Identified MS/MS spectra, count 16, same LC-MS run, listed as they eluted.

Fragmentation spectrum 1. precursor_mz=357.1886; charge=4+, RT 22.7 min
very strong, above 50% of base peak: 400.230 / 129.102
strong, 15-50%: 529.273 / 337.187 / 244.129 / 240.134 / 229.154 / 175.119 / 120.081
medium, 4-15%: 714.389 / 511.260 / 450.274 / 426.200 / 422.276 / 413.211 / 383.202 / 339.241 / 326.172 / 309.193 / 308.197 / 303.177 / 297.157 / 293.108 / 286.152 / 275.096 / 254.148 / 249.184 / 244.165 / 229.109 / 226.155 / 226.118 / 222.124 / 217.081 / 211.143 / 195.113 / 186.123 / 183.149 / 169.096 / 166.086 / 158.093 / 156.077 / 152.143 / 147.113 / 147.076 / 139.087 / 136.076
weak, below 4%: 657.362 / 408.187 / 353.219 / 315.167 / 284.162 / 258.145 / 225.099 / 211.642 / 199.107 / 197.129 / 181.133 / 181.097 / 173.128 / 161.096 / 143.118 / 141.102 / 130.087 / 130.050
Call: EKPLDEGKEPQR [high, 99%]
Peak assignments: 175.119 -> y1 | 303.177 -> y2 | 400.230 -> y3 | 529.273 -> y4 | 657.362 -> y5 | 714.389 -> y6 | 258.145 -> b2 | 158.093 -> y1-NH3 | 286.152 -> y2-NH3 | 383.202 -> y3-NH3 | 511.260 -> y4-H2O | 413.211 -> y7-H2O++ | 240.134 -> b2-H2O | 337.187 -> b3-H2O | 169.096 -> b3-H2O++ | 450.274 -> b4-H2O | 297.157 -> EGK-H2O internal | 315.167 -> EGK internal | 326.172 -> PLD internal | 339.241 -> KPL internal

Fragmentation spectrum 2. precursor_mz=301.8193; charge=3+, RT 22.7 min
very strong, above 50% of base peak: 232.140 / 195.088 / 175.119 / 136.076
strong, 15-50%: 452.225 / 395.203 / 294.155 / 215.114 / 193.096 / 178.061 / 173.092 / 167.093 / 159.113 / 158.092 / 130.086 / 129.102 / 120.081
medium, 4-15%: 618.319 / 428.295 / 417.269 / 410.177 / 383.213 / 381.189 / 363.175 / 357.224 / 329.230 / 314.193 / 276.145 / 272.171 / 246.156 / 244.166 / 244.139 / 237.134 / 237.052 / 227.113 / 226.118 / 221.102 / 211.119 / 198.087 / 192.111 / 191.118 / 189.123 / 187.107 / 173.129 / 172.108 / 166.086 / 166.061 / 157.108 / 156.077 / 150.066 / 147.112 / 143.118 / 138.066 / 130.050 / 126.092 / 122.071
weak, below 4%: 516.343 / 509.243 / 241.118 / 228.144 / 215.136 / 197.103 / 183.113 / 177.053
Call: GHVSAGYGR [high, 99%]
Peak assignments: 175.119 -> y1 | 232.140 -> y2 | 395.203 -> y3 | 195.088 -> b2 | 294.155 -> b3 | 381.189 -> b4 | 452.225 -> b5 | 509.243 -> b6 | 157.108 -> y1-H2O | 158.092 -> y1-NH3 | 215.114 -> y2-NH3 | 276.145 -> b3-H2O | 363.175 -> b4-H2O | 167.093 -> a2 | 159.113 -> VS-CO internal | 187.107 -> VS internal | 237.134 -> HV internal | 136.076 -> imm(Y)

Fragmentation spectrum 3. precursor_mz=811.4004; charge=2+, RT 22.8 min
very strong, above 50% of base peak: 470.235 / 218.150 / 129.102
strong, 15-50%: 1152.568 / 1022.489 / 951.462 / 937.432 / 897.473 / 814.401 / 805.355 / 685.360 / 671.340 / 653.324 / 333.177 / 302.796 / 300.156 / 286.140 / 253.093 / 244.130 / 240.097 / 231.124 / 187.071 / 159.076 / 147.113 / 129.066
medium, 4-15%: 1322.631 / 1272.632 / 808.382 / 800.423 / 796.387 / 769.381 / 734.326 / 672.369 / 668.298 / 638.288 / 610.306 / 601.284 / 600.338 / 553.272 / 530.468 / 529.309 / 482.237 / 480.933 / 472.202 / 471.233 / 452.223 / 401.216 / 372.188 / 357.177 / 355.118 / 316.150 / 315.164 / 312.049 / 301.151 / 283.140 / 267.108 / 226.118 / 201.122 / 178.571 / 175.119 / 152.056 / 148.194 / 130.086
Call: DALGDKAHESKHDAK [high, 99%]
Peak assignments: 147.113 -> y1 | 218.150 -> y2 | 333.177 -> y3 | 470.235 -> y4 | 685.360 -> y6 | 814.401 -> y7 | 951.462 -> y8 | 1022.489 -> y9 | 1322.631 -> y12 | 187.071 -> b2 | 300.156 -> b3 | 357.177 -> b4 | 472.202 -> b5 | 671.340 -> b7 | 808.382 -> b8 | 937.432 -> b9 | 1152.568 -> b11 | 129.102 -> y1-H2O | 130.086 -> y1-NH3 | 201.122 -> y2-NH3 | 315.164 -> y3-H2O | 316.150 -> y3-NH3 | 452.223 -> y4-H2O | 796.387 -> y7-H2O | 653.324 -> b7-H2O | 159.076 -> a2 | 244.130 -> DK internal | 253.093 -> HD internal | 267.108 -> HE internal | 286.140 -> LGD internal | 301.151 -> GDK internal | 372.188 -> GDKA internal | 482.237 -> HESK internal

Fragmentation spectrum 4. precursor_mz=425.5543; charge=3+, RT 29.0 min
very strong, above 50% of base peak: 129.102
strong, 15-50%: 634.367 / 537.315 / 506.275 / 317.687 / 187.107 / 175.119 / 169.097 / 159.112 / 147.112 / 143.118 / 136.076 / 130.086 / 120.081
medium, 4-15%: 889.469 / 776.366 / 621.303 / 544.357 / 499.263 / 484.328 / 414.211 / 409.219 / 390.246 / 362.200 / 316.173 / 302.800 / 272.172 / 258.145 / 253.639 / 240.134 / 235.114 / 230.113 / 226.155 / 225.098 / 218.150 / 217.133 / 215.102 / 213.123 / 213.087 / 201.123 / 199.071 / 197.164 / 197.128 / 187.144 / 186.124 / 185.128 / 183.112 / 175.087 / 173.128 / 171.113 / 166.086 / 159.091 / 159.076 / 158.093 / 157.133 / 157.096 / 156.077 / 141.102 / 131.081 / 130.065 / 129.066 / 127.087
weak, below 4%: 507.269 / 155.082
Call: GASVAINYGHSAK [fairly high, 90%]
Peak assignments: 147.112 -> y1 | 218.150 -> y2 | 499.263 -> y5 | 776.366 -> y7 | 129.066 -> b2 | 129.102 -> y1-H2O | 130.086 -> y1-NH3 | 201.123 -> y2-NH3 | 136.076 -> imm(Y)

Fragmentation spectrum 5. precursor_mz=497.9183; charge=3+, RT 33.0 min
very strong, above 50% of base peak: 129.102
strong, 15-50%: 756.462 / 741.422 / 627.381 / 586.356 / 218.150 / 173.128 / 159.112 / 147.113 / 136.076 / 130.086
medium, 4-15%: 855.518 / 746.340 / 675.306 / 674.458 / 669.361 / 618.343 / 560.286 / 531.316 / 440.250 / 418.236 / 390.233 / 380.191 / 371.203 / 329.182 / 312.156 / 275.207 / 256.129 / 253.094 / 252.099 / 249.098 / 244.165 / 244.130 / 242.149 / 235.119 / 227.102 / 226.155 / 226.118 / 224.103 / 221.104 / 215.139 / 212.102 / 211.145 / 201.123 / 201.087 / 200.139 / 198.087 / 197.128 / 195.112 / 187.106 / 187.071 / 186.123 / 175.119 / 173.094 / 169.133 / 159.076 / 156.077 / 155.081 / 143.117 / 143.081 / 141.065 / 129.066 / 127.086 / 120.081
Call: KGPNYDAQSIAEAK [high, 99%]
Peak assignments: 147.113 -> y1 | 218.150 -> y2 | 418.236 -> y4 | 531.316 -> y5 | 618.343 -> y6 | 186.123 -> b2 | 560.286 -> b5 | 675.306 -> b6 | 746.340 -> b7 | 129.102 -> y1-H2O | 130.086 -> y1-NH3 | 200.139 -> y2-H2O | 201.123 -> y2-NH3 | 329.182 -> y3-H2O | 380.191 -> b4-NH3 | 136.076 -> imm(Y)

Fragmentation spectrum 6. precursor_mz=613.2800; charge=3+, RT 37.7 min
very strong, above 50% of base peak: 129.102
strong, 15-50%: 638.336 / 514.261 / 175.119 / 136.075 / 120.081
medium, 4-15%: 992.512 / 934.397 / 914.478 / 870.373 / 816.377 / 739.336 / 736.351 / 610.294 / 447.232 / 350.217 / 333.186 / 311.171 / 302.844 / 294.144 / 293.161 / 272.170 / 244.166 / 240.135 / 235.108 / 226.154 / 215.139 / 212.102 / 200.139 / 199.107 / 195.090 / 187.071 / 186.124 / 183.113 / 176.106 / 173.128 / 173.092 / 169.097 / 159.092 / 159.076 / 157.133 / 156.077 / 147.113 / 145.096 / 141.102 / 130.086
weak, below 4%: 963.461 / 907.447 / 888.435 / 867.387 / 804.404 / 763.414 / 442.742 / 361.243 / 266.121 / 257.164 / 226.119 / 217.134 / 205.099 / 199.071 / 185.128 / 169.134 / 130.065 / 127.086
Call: VLHPGDM(ox)TTMEYNASR [fairly high, 95%]
Peak assignments: 175.119 -> y1 | 333.186 -> y3 | 447.232 -> y4 | 610.294 -> y5 | 739.336 -> y6 | 870.373 -> y7 | 350.217 -> b3 | 136.075 -> imm(Y)

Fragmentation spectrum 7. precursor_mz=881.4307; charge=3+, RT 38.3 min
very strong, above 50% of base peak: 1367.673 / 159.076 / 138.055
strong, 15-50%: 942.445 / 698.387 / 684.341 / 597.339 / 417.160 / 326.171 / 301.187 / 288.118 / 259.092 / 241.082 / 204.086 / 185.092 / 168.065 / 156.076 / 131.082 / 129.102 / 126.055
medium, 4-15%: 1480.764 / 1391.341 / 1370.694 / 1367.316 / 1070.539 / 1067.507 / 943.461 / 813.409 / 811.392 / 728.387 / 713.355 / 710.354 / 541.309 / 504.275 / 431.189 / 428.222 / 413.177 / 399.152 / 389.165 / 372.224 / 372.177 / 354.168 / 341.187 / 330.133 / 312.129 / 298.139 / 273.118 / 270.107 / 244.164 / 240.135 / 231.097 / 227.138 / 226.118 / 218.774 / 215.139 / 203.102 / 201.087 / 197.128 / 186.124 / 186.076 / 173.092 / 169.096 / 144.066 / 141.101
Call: SAEELTTTGNSALPAEKEDTPQAGPK [high, 99%]
Peak assignments: 244.164 -> y2 | 301.187 -> y3 | 372.224 -> y4 | 597.339 -> y6 | 698.387 -> y7 | 813.409 -> y8 | 942.445 -> y9 | 1070.539 -> y10 | 1367.673 -> y13 | 684.341 -> y13++ | 1480.764 -> y14 | 159.076 -> b2 | 288.118 -> b3 | 417.160 -> b4 | 129.102 -> y1-H2O | 227.138 -> y2-NH3 | 341.187 -> y7-NH3++ | 811.392 -> y16-NH3++ | 270.107 -> b3-H2O | 399.152 -> b4-H2O | 131.082 -> a2 | 389.165 -> a4 | 141.101 -> PA-CO internal | 169.096 -> PA internal | 173.092 -> AE-CO internal | 185.092 -> TT-H2O internal | 197.128 -> LT-H2O internal | 201.087 -> AE internal | 203.102 -> TT internal | 215.139 -> LT internal | 226.118 -> PQ internal | 231.097 -> EE-CO internal | 241.082 -> EE-H2O internal | 259.092 -> EE internal | 273.118 -> TGN internal | 298.139 -> PAE internal | 372.177 -> EEL internal

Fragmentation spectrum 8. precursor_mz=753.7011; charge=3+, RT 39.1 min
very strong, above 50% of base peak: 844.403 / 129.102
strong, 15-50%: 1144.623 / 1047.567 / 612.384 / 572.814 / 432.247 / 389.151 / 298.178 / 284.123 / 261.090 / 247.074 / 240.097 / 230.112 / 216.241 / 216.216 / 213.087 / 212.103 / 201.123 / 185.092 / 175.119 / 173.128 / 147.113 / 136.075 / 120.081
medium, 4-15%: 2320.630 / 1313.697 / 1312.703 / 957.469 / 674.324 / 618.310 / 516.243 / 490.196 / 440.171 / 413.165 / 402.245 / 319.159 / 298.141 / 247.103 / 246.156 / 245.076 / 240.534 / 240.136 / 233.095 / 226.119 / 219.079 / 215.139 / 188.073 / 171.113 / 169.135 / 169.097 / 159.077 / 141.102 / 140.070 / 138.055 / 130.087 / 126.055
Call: MEQTPDASSPAPPGSGHPILNR [fairly high, 90%]
Peak assignments: 175.119 -> y1 | 402.245 -> y3 | 612.384 -> y5 | 1047.567 -> y10 | 1144.623 -> y11 | 572.814 -> y11++ | 1312.703 -> y13 | 261.090 -> b2 | 389.151 -> b3 | 490.196 -> b4 | 298.178 -> y5-NH3++ | 233.095 -> a2 | 284.123 -> PDA internal | 1313.697 -> y13 iso1

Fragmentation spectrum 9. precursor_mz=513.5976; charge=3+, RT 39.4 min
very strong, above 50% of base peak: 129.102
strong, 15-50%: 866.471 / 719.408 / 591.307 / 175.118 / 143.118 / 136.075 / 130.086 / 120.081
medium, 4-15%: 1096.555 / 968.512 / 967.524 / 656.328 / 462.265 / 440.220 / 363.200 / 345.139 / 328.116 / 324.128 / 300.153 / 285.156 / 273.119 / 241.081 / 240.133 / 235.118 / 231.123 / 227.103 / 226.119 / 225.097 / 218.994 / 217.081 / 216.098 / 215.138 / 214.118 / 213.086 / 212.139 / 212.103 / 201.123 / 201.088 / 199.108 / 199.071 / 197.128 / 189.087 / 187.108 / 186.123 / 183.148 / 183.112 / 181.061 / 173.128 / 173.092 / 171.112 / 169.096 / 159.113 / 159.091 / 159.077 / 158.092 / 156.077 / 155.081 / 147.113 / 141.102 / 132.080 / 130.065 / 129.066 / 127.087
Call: GAVSQETFKEVSTR [high, 99%]
Peak assignments: 175.118 -> y1 | 363.200 -> y3 | 462.265 -> y4 | 591.307 -> y5 | 719.408 -> y6 | 866.471 -> y7 | 967.524 -> y8 | 1096.555 -> y9 | 656.328 -> y11++ | 129.066 -> b2 | 158.092 -> y1-NH3 | 345.139 -> SQE internal | 120.081 -> imm(F)

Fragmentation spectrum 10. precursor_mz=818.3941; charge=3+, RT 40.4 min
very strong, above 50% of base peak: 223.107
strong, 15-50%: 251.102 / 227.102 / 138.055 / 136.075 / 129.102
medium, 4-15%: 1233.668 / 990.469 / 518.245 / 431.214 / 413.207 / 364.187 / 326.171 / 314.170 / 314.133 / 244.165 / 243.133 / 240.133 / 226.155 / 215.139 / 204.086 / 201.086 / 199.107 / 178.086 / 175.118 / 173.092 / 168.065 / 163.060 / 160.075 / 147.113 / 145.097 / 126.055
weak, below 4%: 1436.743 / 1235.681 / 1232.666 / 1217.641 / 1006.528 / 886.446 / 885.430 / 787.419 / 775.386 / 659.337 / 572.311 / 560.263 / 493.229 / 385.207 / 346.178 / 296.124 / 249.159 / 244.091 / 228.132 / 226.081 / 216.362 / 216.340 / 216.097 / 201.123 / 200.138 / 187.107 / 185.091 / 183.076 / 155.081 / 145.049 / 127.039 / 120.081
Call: SYLEAENQDSVKVSQEKSPEVS [fairly high, 90%]
Peak assignments: 431.214 -> y4 | 518.245 -> y5 | 775.386 -> y7 | 990.469 -> y9 | 1217.641 -> y11 | 251.102 -> b2 | 364.187 -> b3 | 493.229 -> b4 | 187.107 -> y2-H2O | 413.207 -> y4-H2O | 885.430 -> y8-H2O | 346.178 -> b3-H2O | 223.107 -> a2 | 173.092 -> EA-CO internal | 183.076 -> EA-H2O internal | 185.091 -> SP internal | 199.107 -> PE-CO internal | 201.086 -> EA internal | 215.139 -> LE-CO internal | 216.097 -> SQ internal | 226.081 -> EN-H2O internal | 227.102 -> PE internal | 243.133 -> LE internal | 244.091 -> EN internal | 296.124 -> SPE-H2O internal | 314.133 -> SPE internal | 314.170 -> LEA internal | 326.171 -> PEV internal | 136.075 -> imm(Y)

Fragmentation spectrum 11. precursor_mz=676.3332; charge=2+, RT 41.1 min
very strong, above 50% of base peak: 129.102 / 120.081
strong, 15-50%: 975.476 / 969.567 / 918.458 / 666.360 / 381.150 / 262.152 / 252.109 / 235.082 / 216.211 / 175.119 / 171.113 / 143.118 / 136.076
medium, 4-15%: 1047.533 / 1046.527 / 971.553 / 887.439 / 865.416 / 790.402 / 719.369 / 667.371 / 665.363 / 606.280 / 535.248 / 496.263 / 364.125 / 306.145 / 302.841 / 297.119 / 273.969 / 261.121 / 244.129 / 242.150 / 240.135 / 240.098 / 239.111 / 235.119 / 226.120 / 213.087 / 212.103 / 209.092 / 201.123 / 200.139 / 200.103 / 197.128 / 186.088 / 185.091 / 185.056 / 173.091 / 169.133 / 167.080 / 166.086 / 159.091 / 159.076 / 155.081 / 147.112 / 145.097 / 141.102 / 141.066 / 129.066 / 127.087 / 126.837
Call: TGFAGGAALAGTDSR [high, 99%]
Peak assignments: 175.119 -> y1 | 262.152 -> y2 | 535.248 -> y5 | 606.280 -> y6 | 719.369 -> y7 | 790.402 -> y8 | 918.458 -> y10 | 1046.527 -> y12 | 159.076 -> b2 | 306.145 -> b3 | 975.476 -> b12 | 141.066 -> b2-H2O | 186.088 -> AGG internal | 200.103 -> GAA internal | 242.150 -> LAG internal | 120.081 -> imm(F) | 1047.533 -> y12 iso1

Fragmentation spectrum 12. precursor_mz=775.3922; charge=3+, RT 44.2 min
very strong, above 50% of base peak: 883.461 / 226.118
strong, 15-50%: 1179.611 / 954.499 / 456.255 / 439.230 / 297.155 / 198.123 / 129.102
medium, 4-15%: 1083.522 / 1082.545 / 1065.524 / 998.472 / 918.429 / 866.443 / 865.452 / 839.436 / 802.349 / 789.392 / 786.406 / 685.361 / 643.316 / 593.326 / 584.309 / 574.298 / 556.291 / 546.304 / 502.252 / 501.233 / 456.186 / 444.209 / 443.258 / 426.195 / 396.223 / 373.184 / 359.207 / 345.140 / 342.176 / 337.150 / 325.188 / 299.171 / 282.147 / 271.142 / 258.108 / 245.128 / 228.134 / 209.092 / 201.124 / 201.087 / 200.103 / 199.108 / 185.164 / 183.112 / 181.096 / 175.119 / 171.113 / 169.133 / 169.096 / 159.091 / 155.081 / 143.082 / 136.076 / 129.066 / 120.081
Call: AAAGFGVSGAEVQPQAPTTQPPSR [high, 99%]
Peak assignments: 175.119 -> y1 | 359.207 -> y3 | 456.255 -> y4 | 584.309 -> y5 | 685.361 -> y6 | 786.406 -> y7 | 883.461 -> y8 | 954.499 -> y9 | 1082.545 -> y10 | 1179.611 -> y11 | 143.082 -> b2 | 271.142 -> b4 | 574.298 -> b7 | 789.392 -> b10 | 918.429 -> b11 | 245.128 -> y2-NH3 | 342.176 -> y3-NH3 | 439.230 -> y4-NH3 | 865.452 -> y8-H2O | 866.443 -> y8-NH3 | 1065.524 -> y10-NH3 | 556.291 -> b7-H2O | 643.316 -> b8-H2O | 546.304 -> a7 | 129.066 -> AG internal | 169.096 -> AP internal | 171.113 -> PT-CO internal | 181.096 -> PT-H2O internal | 198.123 -> QP-CO internal | 199.108 -> PT internal | 200.103 -> QA internal | 201.087 -> AE internal | 226.118 -> QP internal | 228.134 -> VQ internal | 258.108 -> GAE internal | 282.147 -> PPS internal | 297.155 -> PQA internal | 325.188 -> VQP internal | 345.140 -> SGAE internal | 120.081 -> imm(F)

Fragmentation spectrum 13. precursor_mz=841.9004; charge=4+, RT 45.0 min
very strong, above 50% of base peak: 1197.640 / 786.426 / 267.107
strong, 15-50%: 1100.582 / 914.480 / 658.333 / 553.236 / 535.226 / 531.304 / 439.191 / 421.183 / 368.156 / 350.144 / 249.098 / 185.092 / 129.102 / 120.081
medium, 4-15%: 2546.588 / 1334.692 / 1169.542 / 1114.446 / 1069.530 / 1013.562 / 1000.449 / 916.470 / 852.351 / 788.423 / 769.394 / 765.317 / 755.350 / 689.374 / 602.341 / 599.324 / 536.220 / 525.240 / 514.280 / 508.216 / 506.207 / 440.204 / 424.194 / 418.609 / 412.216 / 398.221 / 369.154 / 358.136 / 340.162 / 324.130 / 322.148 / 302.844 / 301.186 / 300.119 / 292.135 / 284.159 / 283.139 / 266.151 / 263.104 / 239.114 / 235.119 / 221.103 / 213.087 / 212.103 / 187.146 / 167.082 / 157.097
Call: (ac)-SHTANPDSFDNGKNQDFIHPSVQPSAPMRK [high, 99%]
Peak assignments: 531.304 -> y4 | 602.341 -> y5 | 689.374 -> y6 | 786.426 -> y7 | 914.480 -> y8 | 1013.562 -> y9 | 1100.582 -> y10 | 1197.640 -> y11 | 599.324 -> y11++ | 1334.692 -> y12 | 267.107 -> b2 | 368.156 -> b3 | 439.191 -> b4 | 553.236 -> b5 | 765.317 -> b7 | 852.351 -> b8 | 1114.446 -> b10 | 129.102 -> y1-H2O | 514.280 -> y4-NH3 | 769.394 -> y7-NH3 | 249.098 -> b2-H2O | 350.144 -> b3-H2O | 421.183 -> b4-H2O | 535.226 -> b5-H2O | 239.114 -> a2 | 340.162 -> a3 | 525.240 -> a5 | 157.097 -> PS-CO internal | 167.082 -> PS-H2O internal | 185.092 -> PS internal | 212.103 -> NP internal | 213.087 -> PD internal | 235.119 -> HP internal | 263.104 -> FD internal | 266.151 -> PSV-H2O internal | 283.139 -> ANP internal | 284.159 -> PSV internal | 300.119 -> PDS internal | 322.148 -> HPS internal | 358.136 -> NQD internal | 412.216 -> PSVQ internal | 424.194 -> HTAN internal | 120.081 -> imm(F)

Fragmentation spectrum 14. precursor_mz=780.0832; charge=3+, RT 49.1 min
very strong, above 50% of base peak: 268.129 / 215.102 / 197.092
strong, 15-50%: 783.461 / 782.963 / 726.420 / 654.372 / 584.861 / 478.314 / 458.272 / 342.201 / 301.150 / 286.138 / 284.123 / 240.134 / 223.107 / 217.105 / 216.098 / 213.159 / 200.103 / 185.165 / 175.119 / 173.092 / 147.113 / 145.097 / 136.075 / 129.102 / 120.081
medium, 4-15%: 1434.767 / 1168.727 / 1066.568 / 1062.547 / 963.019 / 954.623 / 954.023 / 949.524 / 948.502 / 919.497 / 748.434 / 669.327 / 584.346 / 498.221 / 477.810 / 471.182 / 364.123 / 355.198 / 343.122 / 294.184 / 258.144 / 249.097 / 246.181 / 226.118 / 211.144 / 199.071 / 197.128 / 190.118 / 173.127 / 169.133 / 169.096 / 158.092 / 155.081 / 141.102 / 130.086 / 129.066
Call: (ac)-ATAQSGTDLPADVDLVKRPVSR [fairly high, 90%]
Peak assignments: 175.119 -> y1 | 458.272 -> y4 | 954.623 -> y8 | 477.810 -> y8++ | 1168.727 -> y10 | 584.861 -> y10++ | 726.420 -> y13++ | 782.963 -> y14++ | 919.497 -> y17++ | 963.019 -> y18++ | 215.102 -> b2 | 286.138 -> b3 | 158.092 -> y1-NH3 | 954.023 -> y18-H2O++ | 197.092 -> b2-H2O | 268.129 -> b3-H2O | 258.144 -> a3 | 284.123 -> PAD internal | 301.150 -> TAQ internal | 498.221 -> PADVD internal | 783.461 -> y14++ iso1

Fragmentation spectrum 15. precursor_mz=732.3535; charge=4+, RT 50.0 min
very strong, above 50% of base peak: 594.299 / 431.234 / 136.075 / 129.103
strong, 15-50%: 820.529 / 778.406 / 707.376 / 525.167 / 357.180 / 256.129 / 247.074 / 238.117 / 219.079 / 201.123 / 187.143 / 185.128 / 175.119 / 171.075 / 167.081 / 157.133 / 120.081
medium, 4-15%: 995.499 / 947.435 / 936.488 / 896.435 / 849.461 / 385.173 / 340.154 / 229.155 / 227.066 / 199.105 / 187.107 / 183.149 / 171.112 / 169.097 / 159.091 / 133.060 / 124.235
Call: DMYDITEKREEVPTGEPSAALYGAQR [fairly high, 90%]
Peak assignments: 175.119 -> y1 | 431.234 -> y4 | 594.299 -> y5 | 707.376 -> y6 | 778.406 -> y7 | 849.461 -> y8 | 936.488 -> y9 | 247.074 -> b2 | 525.167 -> b4 | 947.435 -> b16++ | 219.079 -> a2 | 157.133 -> AL-CO internal | 171.112 -> PT-CO internal | 185.128 -> AL internal | 199.105 -> PT internal | 238.117 -> PTG-H2O internal | 256.129 -> PTG internal | 385.173 -> PTGE internal | 136.075 -> imm(Y)

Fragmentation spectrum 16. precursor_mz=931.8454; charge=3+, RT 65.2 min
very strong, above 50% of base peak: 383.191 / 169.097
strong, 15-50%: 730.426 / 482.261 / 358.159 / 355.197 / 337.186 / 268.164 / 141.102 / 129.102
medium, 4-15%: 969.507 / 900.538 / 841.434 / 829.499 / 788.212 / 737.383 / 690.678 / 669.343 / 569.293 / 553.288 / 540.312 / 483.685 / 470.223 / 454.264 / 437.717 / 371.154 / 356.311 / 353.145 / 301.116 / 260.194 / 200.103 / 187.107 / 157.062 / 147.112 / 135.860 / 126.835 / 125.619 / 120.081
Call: PAVDVSSVPAVSGKETAQAVAVLEDLIK [fairly high, 90%]
Peak assignments: 147.112 -> y1 | 260.194 -> y2 | 730.426 -> y6 | 829.499 -> y7 | 900.538 -> y8 | 169.097 -> b2 | 268.164 -> b3 | 383.191 -> b4 | 482.261 -> b5 | 569.293 -> b6 | 129.102 -> y1-H2O | 737.383 -> b8-H2O | 141.102 -> a2 | 355.197 -> a4 | 454.264 -> a5 | 187.107 -> VS internal | 200.103 -> AQ internal | 358.159 -> LED internal | 540.312 -> PAVSGK internal

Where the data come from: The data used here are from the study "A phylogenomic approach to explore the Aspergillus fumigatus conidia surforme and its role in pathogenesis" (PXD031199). The proteins underwent trypsin digestion. MS used: Q Exactive HF.